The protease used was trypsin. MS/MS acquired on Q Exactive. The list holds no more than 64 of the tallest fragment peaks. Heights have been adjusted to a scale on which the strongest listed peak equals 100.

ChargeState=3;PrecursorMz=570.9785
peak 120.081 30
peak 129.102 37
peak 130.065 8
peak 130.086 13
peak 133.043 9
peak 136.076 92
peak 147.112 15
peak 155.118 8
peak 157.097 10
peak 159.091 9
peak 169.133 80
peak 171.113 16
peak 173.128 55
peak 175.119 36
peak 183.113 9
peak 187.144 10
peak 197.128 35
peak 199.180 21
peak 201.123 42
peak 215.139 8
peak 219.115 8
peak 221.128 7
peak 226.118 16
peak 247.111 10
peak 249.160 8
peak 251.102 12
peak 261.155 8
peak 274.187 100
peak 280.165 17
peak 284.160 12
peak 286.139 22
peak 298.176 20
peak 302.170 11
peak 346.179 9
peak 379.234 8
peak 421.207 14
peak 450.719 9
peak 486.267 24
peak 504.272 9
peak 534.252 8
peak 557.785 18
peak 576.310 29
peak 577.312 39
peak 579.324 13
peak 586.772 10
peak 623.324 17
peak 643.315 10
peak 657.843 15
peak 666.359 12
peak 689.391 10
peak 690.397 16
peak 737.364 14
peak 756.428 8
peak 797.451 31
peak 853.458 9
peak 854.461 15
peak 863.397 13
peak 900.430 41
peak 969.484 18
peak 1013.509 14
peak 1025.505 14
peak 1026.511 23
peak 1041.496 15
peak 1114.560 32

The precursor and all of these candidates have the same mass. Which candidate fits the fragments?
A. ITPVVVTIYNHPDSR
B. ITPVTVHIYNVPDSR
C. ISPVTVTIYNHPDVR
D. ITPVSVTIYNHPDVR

Final answer: C, ISPVTVTIYNHPDVR. Matched b and y ions per candidate: 2 for A, 2 for B, 13 for C and 11 for D.

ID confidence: firm, 99%
Assignments: 175.12 y1 +R | 274.19 y2 +V | 486.27 y4 +PD | 623.32 y5 +H | 737.36 y6 +N | 900.43 y7 +Y | 450.72 y7++ | 1013.51 y8 +I | 1114.56 y9 +T | 557.79 y9++ | 657.84 y11++ +TV | 504.27 y13+++ +PV | 201.12 b2 +IS | 298.18 b3 +P | 183.11 b2-H2O | 280.17 b3-H2O | 379.23 b4-H2O | 173.13 a2 | 169.13 int(PV-CO) | 187.14 int(TI-CO) | 197.13 int(PV) | 215.14 int(TI) | 284.16 int(SPV) | 302.17 int(TVT) | 136.08 imm Y